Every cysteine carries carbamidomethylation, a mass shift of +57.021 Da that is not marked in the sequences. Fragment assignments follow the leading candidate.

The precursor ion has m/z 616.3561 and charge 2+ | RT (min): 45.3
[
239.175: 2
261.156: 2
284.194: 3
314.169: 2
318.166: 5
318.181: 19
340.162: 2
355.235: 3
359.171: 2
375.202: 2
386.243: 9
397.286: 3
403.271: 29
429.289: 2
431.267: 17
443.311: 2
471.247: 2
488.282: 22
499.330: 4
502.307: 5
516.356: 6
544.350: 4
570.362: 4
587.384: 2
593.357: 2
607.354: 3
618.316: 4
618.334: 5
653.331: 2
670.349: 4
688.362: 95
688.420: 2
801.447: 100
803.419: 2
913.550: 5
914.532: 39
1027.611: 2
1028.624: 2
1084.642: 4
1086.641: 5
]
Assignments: 375.202 y3; 488.282 y4; 688.362 y6; 801.447 y7; 914.532 y8; 1027.611 y9; 1084.642 y10; 318.181 b3; 431.267 b4; 544.350 b5; 670.349 y6-H2O; 403.271 a4; 516.356 a5; 607.354 precursor-H2O^2; 314.169 int LAE; 1028.624 y9 M+1
Suggested sequence: FGLLLAEIAER
Conf.: 0.99
Close rivals: none
Modifications: none; Explained intensity: 82%; Backbone bonds with an ion: 7 of 10; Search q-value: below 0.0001; Protein match: Serine-pyruvate aminotransferase (CCNA_02687, A0A0H3CB84); Residues: 117-127; Species: Caulobacter vibrioides; Residues whose order the peaks leave open: A6-E7, A9-R11

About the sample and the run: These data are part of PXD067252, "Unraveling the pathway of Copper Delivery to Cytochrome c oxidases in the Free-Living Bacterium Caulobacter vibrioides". Species of origin: Caulobacter vibrioides NA1000. Experimental condition: strain: NA1000; material: whole cells. Proteins were subjected to digestion with trypsin. The instrument was timsTOF Pro.